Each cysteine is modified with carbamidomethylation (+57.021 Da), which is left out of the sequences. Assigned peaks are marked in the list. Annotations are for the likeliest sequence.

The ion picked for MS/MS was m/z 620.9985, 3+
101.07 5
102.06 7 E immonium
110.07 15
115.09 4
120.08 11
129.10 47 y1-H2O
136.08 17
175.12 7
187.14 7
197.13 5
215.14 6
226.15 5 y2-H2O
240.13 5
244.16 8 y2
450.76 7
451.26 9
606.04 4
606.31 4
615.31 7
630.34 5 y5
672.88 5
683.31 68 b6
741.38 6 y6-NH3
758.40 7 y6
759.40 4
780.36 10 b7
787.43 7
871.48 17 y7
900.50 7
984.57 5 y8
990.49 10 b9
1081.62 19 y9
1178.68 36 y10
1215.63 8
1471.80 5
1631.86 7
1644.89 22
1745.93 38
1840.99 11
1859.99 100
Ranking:
* [-17.0265]-QREATNPPIIQEEKPK (confidence 90%)
Monoisotopic mass: 1859.9741 Da | Explained intensity: 43% | Bond coverage: 7 of 15 | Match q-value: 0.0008 | Source protein: Protein disulfide-isomerase A3 (Pdia3, P27773) | Residues: 481-496 | Taxon: Mus musculus | Neutral mass: 1859.974 Da | Order not shown by the fragments: Q1-N6, E12-K14, P15-K16

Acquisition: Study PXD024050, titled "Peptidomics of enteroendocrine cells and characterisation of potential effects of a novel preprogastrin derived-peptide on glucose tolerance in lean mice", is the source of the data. The biological material was derived from Mus musculus. FACS-sorted cells or tissue homogenised in 6 M guanidine HCl, 80% acetonitrile precipitation, HLB µElution SPE, reduction and alkylation; nano-flow LC-MS/MS on Q Exactive Plus, data-dependent acquisition, PEAKS identification. The analysis was done without digesting the sample with a protease.